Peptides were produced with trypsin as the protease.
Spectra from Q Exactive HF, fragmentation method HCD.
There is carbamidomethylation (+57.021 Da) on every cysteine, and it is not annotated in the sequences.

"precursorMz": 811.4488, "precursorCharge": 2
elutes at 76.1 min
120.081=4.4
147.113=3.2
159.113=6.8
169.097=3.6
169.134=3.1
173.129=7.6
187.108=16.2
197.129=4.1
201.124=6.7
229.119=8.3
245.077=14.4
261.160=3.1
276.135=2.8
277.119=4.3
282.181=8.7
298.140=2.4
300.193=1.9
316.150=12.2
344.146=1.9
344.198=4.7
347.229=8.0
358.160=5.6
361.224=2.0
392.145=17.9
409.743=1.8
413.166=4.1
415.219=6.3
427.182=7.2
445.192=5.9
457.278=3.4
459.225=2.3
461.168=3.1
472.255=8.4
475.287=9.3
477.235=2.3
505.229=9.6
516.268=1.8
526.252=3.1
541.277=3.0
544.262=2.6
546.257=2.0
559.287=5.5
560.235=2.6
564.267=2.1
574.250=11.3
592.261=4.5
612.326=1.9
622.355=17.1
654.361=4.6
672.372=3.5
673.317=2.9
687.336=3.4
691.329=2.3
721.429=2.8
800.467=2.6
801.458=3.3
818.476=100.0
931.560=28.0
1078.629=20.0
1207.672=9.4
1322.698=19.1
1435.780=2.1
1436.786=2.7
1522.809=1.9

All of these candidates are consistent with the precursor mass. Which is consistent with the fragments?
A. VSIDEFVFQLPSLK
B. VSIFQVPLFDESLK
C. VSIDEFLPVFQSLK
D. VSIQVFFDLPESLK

The answer is VSIDEFLPVFQSLK, option C. A count of matched b and y ions gives 13 for A, 7 for B, 18 for C and 7 for D.

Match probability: 99%
Assigned peaks: Imm-F (120.081) | y1 (147.113) | a2 (159.113) | b2-H2O (169.097) | PV-CO internal (169.134) | SI-CO internal (173.129) | b2 (187.108) | PV internal (197.129) | SI internal (201.124) | ID internal (229.119) | DE internal (245.077) | FL internal (261.160) | FQ internal (276.135) | EF internal (277.119) | b3-H2O (282.181) | SID-H2O internal (298.140) | b3 (300.193) | SID internal (316.150) | PVF internal (344.198) | y3 (347.229) | IDE internal (358.160) | DEF internal (392.145) | y7++ (409.743) | b4 (415.219) | SIDE internal (445.192) | y4-H2O (457.278) | PVFQ internal (472.255) | y4 (475.287) | IDEF internal (505.229) | a5 (516.268) | b5-H2O (526.252) | b5 (544.262) | PVFQS internal (559.287) | y5 (622.355) | PVFQSL internal (672.372) | b6-H2O (673.317) | b6 (691.329) | y6 (721.429) | y7-H2O (800.467) | y7-NH3 (801.458) | y7 (818.476) | y8 (931.560) | y9 (1078.629) | y10 (1207.672) | y11 (1322.698) | y12 (1435.780) | y12 isotope (1436.786) | y13 (1522.809)